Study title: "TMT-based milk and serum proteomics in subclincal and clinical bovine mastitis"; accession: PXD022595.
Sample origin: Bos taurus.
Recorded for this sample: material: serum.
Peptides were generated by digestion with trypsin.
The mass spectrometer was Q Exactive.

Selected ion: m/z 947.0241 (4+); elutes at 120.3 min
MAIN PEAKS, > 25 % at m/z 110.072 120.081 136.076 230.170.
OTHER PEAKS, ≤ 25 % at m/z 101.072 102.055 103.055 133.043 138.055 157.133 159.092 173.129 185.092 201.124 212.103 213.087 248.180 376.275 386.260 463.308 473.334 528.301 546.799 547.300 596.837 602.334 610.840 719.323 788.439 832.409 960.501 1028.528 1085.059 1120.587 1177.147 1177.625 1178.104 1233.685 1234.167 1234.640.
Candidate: EK[TMT6plex]DVSLTAFVLIALHEAK[TMT6plex]DIC[Carbamidomethyl]EAQVNSLGR (0.90)
Formula: C161[13C]8H280N42[15N]2O51S; Monoisotopic mass: 3784.0599 Da; Matched intensity: 53%
Fragment matches: y16 2+ at 1028.528; y17 2+ +L at 1085.059; y18 2+ +A at 1120.587; y19 2+ +I at 1177.147; y20 2+ +L at 1233.685; b3 +EK[TMT6plex]D at 602.334; b5 +VS at 788.439; b9 2+ at 610.840; b8-H2O 2+ at 528.301; a1 at 102.055; imm Q at 101.072; imm H at 110.072; imm F at 120.081; imm C(cam) at 133.043; tag ion at 230.170